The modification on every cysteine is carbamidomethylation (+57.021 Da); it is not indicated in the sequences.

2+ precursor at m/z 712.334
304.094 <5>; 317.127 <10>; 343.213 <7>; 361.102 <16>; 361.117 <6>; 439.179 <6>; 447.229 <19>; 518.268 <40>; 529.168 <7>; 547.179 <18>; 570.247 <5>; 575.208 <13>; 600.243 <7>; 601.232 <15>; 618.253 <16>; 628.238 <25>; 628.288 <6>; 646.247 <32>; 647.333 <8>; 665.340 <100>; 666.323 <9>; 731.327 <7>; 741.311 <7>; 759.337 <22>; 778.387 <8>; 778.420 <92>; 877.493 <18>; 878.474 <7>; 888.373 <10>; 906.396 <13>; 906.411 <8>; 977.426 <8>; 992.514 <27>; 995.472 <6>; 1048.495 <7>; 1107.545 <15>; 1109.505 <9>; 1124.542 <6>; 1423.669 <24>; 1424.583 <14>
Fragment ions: int GMD (304.094); b4 (317.127); int GGMD (361.117); y5 (447.229); y6 (518.268); b6-H2O (529.168); b6 (547.179); a7 (618.253); b7-H2O (628.238); b7 (646.247); y7-H2O (647.333); y7 (665.340); b8-H2O (741.311); b8 (759.337); y8 (778.420); y9 (877.493); b9 (906.396); b10 (977.426); y10 (992.514); y11 (1107.545); parent (1423.669)
Proposed peptides:
1. AGGMDDVIFAGSGAR: very strong
PTMs: none; Monoisotopic mass: 1422.6562 Da; Explained intensity: 76%; Backbone bonds with an ion: 7 of 14; Organism: Caulobacter vibrioides

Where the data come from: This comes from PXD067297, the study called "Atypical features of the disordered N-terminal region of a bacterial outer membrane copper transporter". organism=Caulobacter vibrioides NA1000. Sample conditions: strain: NA1000; medium: PYE. Enzymatic digestion was performed using trypsin. MS/MS acquired on timsTOF Pro.